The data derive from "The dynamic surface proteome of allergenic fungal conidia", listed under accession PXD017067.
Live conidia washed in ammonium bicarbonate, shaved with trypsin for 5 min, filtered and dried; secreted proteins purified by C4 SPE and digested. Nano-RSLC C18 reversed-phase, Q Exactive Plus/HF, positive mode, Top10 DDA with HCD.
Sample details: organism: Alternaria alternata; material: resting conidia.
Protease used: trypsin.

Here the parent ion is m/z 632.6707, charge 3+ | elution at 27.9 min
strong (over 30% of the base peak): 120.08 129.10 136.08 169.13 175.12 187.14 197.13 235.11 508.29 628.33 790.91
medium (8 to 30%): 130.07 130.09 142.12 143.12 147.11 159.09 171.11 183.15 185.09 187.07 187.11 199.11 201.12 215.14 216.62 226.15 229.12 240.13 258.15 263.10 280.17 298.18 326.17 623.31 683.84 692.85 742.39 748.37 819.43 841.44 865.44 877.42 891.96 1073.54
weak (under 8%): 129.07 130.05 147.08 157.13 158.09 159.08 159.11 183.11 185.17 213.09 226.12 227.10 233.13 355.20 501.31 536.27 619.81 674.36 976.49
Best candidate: ITTPVEPHRLEDIGYR (confidence 99%)
Modified residues: none | Elemental formula: C84H134N24O26 | Matched intensity: 55% | Bonds covered: 10 of 15 | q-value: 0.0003 | Observed mass: 1894.990 Da | Order not shown by the fragments: P7-R9, L10-E11, I13-Y15
Annotated peaks: a2 = 187.14 | y4 = 508.29 | b2-18 = 197.13 | y10^2 = 628.33 | y13^2 = 790.91 | imm(Y) = 136.08 | y1 = 175.12 | b2 = 215.14 | y11^2 = 692.85 | y12^2 = 742.39 | int. PHRLED = 748.37 | int. VE-28 = 201.12 | b3-18 = 298.18 | int. VE = 229.12 | y14^2 = 841.44 | int. TP = 199.11 | int. PVE = 326.17 | int. IG-28 = 143.12 | int. IG = 171.11 | y5 = 623.31 | y15^2 = 891.96 | y11-18^2 = 683.84 | y7 = 865.44 | int. EP = 227.10 | y1-17 = 158.09 | y10-17^2 = 619.81